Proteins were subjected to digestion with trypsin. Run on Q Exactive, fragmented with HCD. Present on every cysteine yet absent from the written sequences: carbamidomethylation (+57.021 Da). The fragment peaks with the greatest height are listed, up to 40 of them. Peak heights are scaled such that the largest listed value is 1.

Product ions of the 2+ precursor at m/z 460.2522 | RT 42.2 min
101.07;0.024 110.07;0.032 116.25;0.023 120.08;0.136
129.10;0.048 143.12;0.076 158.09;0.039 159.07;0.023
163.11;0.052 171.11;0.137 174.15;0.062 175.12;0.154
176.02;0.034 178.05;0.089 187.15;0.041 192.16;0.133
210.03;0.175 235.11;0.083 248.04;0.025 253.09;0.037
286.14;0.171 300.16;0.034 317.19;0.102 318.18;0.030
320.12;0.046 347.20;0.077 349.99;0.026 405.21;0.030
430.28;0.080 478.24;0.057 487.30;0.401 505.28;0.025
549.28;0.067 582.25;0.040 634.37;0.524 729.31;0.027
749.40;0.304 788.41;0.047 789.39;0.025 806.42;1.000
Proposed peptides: {"IGDFGLAAR": "99%"}
PTMs: none; Mass error: -2.7 ppm; Bonds covered: 7 of 8; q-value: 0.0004; Precursor neutral mass: 918.490 Da
What each peak is: 120.08 [F immonium], 143.12 [a(2)+], 158.09 [y(1)-NH3+], 171.11 [b(2)+], 175.12 [y(1)+], 286.14 [b(3)+], 300.16 [y(3)-NH3+], 317.19 [y(3)+], 318.18 [int(FGL)], 320.12 [int(GDF)], 430.28 [y(4)+], 487.30 [y(5)+], 634.37 [y(6)+], 749.40 [y(7)+], 788.41 [y(8)-H2O+], 789.39 [y(8)-NH3+], 806.42 [y(8)+]